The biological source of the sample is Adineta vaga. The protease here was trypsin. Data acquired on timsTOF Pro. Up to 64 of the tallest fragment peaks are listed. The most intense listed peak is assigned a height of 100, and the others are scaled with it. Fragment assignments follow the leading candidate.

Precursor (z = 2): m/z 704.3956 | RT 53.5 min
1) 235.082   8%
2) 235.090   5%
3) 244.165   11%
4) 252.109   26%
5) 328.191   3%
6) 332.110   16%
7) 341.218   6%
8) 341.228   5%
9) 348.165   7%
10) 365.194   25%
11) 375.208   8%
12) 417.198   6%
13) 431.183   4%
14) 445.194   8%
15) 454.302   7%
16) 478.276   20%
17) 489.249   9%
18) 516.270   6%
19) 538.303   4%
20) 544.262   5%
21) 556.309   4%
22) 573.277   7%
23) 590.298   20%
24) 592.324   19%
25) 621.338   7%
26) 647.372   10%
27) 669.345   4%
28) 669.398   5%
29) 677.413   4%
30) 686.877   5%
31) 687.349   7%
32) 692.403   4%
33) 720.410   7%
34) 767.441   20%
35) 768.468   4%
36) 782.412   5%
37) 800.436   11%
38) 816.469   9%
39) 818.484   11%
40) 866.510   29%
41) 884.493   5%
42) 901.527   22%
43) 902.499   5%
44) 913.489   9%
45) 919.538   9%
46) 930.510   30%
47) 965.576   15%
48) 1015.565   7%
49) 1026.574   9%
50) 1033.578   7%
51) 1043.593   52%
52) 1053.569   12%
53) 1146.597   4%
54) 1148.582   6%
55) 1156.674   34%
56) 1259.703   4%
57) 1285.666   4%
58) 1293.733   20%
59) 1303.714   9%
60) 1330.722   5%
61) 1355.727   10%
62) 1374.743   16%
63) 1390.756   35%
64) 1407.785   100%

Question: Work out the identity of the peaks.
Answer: y2+ +PK (244.17) | y3+ +M (375.21) | y4+ +N (489.25) | y5+ +T (590.30) | y7+ +LL (816.47) | y8+ +N (930.51) | y9+ +I (1043.59) | y10+ +I (1156.67) | y11+ +H (1293.73) | y11++ (647.37) | b2+ +NH (252.11) | b3+ +I (365.19) | b4+ +I (478.28) | b5+ +N (592.32) | b7+ +LL (818.48) | b8+ +T (919.54) | b9+ +N (1033.58) | y5-NH3+ (573.28) | y8-NH3+ (913.49) | y9-NH3+ (1026.57) | b2-NH3+ (235.08) | b3-NH3+ (348.17) | b8-H2O+ (901.53) | b8-NH3+ (902.50) | b9-H2O+ (1015.57) | b10-H2O+ (1146.60) | p+ (1407.79) | int. IIN (341.22) | int. IINL (454.30)

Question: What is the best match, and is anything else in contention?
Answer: NHIINLLTNMPK (99%)
Likely co-fragmented peptide: SEDLVVGDIVHVK/2 at m/z 705.39, with b3+ (332.11) | b4+ (445.19) | b5+ (544.26) | y7+ (767.44) | y8+ (866.51) | y9+ (965.58)